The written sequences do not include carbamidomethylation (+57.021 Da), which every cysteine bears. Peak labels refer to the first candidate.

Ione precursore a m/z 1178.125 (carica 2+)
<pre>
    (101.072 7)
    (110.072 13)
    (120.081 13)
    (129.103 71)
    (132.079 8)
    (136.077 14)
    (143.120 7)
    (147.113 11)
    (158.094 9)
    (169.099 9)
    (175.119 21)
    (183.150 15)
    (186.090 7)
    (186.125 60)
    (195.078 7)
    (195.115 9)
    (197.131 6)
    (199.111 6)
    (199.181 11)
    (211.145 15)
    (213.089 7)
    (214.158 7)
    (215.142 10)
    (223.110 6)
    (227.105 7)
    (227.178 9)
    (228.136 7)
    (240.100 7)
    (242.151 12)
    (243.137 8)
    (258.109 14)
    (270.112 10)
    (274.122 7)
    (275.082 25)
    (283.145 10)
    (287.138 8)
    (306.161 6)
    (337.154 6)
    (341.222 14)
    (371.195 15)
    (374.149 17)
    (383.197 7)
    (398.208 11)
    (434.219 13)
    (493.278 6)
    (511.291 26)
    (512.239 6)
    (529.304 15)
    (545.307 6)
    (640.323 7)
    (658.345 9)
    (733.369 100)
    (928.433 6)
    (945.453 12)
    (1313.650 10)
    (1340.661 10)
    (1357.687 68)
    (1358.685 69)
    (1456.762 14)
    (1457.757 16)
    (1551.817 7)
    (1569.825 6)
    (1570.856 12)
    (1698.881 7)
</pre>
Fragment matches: 733.369 y6; 1358.685 y12 isotope; 1357.687 y12; 511.291 b5-H2O; 175.119 y1; 1457.757 y13 isotope; 529.304 b5; 371.195 int. LEQ; 1456.762 y13; 341.222 int. QLV; 434.219 y3; 945.453 y8; 398.208 b4-H2O; 1340.661 y12-NH3; 270.112 b3-H2O; 158.094 y1-NH3; 658.345 b6; 1551.817 y14-H2O; 213.089 b2-H2O; 101.072 imm Q; 383.197 int. PDGL; 928.433 y8-NH3; 1569.825 y14; 306.161 y2; 512.239 int. PDGLE
Possible identities:
1. ETGKLEQLVPTLTPDGLEQMR (99%)
Mods: none | Molecular formula: C101H171N27O35S | Monoisotopic mass: 2354.2152 Da | Bond coverage: 10 of 20 | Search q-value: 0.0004 | Measured neutral mass: 2354.235 Da

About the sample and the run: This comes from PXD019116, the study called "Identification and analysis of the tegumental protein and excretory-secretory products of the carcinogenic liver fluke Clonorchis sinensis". Organisms in this study: Rattus norvegicus and Clonorchis sinensis. Proteome characterisation of adult Clonorchis sinensis liver flukes, a carcinogenic parasite, to find excretory-secretory products, tegument proteins and outer surface proteins. Three fractions were each analysed once: 6-h culture supernatant, sequentially extracted tegument, and surface-biotinylated proteins purified by streptavidin. Proteins in urea lysis buffer were acetone precipitated, reduced, alkylated and trypsin digested, then desalted on Strata X SPE. NanoLC (EASY-nLC 1000, C18) coupled to an LTQ Orbitrap Elite, data-dependent top-20 HCD. Sample details: time: adult stage. The peptides come from proteins digested with trypsin. MS instrument: LTQ Orbitrap Elite.